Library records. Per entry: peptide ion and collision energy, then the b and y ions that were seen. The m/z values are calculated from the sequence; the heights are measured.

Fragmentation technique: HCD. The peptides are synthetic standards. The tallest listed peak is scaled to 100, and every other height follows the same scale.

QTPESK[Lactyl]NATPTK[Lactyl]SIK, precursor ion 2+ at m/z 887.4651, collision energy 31
```text
147.1128 → 24.7 y1
230.1135 → 24.8 b2
260.1969 → 8.4 y2
347.2289 → 19.8 y3
543.2409 → 1.9 b5
547.3450 → 9.8 y4
616.3483 → 4.8 y10 2+
648.3926 → 1.6 y5
659.8643 → 0.6 y11 2+
743.3570 → 0.6 b6
745.4454 → 90.3 y6
772.9119 → 100.0 y13 2+
823.4358 → 10.8 y14 2+
846.4931 → 48.4 y7
917.5302 → 40.3 y8
928.4371 → 2.2 b8
1029.4847 → 1.8 b9
1031.5731 → 53.6 y9
1231.6892 → 8.4 y10
1318.7213 → 17.7 y11
1427.7013 → 0.6 b12
1447.7639 → 6.2 y12
1544.8167 → 29.3 y13
```

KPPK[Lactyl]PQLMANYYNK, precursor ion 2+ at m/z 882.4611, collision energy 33
```text
147.1128 → 63.9 y1
226.1550 → 39.1 b2
261.1557 → 100.0 y2
424.2191 → 44.6 y3
523.3239 → 52.8 b4
587.2824 → 26.6 y4
752.3868 → 44.4 b12 2+
1177.6398 → 29.8 b10
1241.5983 → 93.5 y10
1340.7031 → 24.2 b11
1538.7672 → 42.4 y12
```

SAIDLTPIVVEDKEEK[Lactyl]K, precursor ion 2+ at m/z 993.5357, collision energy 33
```text
147.1128 → 21.9 y1
159.0764 → 16.2 b2
272.1605 → 15.1 b3
347.2289 → 15.0 y2
387.1874 → 47.1 b4
476.2715 → 4.8 y3
500.2715 → 13.9 b5
601.3192 → 12.0 b6
605.3141 → 5.1 y4
693.3798 → 16.9 y11 2+
733.4091 → 18.1 y5
743.9036 → 8.2 y12 2+
848.4360 → 14.5 y6
977.4786 → 21.9 y7
1076.5470 → 31.0 y8
1175.6154 → 30.6 y9
1288.6995 → 5.3 y10
1385.7522 → 100.0 y11
1486.7999 → 19.0 y12
```

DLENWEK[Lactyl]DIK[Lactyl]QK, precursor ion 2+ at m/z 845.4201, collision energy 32
```text
147.1128 → 89.0 y1
229.1183 → 100.0 b2
275.1714 → 31.4 y2
452.2609 → 19.1 y6 2+
472.2038 → 16.9 b4
475.2875 → 49.3 y3
494.2245 → 3.8 b7 2+
588.3715 → 31.7 y4
608.2800 → 1.1 b9 2+
609.8219 → 7.8 y8 2+
658.2831 → 4.9 b5
703.3985 → 53.0 y5
903.5146 → 41.4 y6
987.4418 → 4.3 b7
1032.5571 → 87.4 y7
1102.4688 → 1.6 b8
1215.5529 → 7.4 b9
1218.6365 → 27.0 y8
1332.6794 → 2.1 y9
1415.6689 → 4.1 b10
1461.7220 → 10.0 y10
```

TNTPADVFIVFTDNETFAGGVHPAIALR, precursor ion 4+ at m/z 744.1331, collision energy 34
```text
175.1190 → 75.8 y1
216.0979 → 100.0 b2
288.2030 → 20.6 y2
359.2401 → 10.3 y3
604.8486 → 13.9 y12 2+
640.4141 → 49.5 y6
672.3497 → 20.9 y19 3+
884.9525 → 48.9 y17 2+
990.5844 → 26.5 y10
1061.6215 → 28.5 y11
1208.6898 → 20.7 y12
```

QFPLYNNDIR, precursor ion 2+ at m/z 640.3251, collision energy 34
```text
175.1190 → 23.4 y1
276.1343 → 7.8 b2
288.2030 → 44.8 y2
316.1616 → 2.4 y5 2+
373.1870 → 2.1 b3
502.7616 → 9.6 y8 2+
517.2729 → 4.2 y4
576.2958 → 1.8 y9 2+
631.3158 → 15.4 y5
794.3792 → 39.5 y6
907.4632 → 18.3 y7
1004.5160 → 100.0 y8
```

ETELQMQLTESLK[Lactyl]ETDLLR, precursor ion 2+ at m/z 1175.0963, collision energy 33
```text
175.1190 → 68.6 y1
231.0975 → 13.8 b2
288.2030 → 8.5 y2
360.1401 → 44.3 b3
401.2871 → 30.6 y3
601.2828 → 23.4 b5
617.3617 → 23.8 y5
746.4043 → 25.5 y6
946.5204 → 44.3 y7
1059.6045 → 20.3 y8
1146.6365 → 61.9 y9
1275.6791 → 33.9 y10
1376.7268 → 100.0 y11
1489.8108 → 59.2 y12
1617.8694 → 43.9 y13
1748.9099 → 44.3 y14
```